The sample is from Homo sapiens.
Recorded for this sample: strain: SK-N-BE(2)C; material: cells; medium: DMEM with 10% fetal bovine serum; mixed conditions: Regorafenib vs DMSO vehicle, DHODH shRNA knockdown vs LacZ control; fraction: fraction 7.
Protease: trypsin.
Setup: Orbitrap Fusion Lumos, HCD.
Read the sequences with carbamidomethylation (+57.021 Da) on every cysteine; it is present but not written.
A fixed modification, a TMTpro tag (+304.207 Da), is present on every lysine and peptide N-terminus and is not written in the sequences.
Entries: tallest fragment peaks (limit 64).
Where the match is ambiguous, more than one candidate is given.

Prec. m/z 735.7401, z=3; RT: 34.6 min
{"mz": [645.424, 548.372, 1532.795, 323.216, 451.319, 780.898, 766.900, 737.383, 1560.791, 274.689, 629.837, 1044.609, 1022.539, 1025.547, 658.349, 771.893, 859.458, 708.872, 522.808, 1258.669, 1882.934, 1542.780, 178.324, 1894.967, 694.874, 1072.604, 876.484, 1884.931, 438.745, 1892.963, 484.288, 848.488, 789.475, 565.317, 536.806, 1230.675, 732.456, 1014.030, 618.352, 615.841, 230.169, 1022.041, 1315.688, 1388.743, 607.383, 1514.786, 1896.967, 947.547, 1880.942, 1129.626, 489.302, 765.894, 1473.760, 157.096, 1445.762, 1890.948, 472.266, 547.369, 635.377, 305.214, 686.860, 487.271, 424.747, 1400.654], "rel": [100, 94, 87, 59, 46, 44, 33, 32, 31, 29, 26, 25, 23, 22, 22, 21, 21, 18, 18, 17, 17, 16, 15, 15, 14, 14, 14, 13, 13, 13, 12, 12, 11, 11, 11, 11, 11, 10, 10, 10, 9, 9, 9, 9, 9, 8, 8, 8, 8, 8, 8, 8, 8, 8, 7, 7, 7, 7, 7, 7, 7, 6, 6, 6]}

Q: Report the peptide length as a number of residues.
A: It has 17 residues.

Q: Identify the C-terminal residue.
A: Lysine, K.

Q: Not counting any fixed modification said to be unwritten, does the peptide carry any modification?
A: No modification to report.

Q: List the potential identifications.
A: SRSPGSPVGEGTGSPPK
Conf.: very strong
Other possibilities: none found

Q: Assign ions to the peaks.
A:
645.424	y3
548.372	y2
1532.795	a14
323.216	y3^2
451.319	y1
780.898	b14^2
737.383	b13^2
1560.791	b14
274.689	y2^2
629.837	b10^2
1044.609	a8
658.349	b11^2
771.893	b14-H2O^2
859.458	b6-NH3
708.872	b12^2
1258.669	b10
1542.780	b14-H2O
1072.604	b8
876.484	b6
438.745	b6^2
848.488	a6
789.475	y5
565.317	b9^2
536.806	b8^2
1230.675	a10
732.456	y4
618.352	b3-NH3
1315.688	b11
607.383	a3
947.547	y7
1129.626	b9
1473.760	b13
157.096	VG internal
1445.762	a13
635.377	b3
305.214	whole tag
487.271	b7^2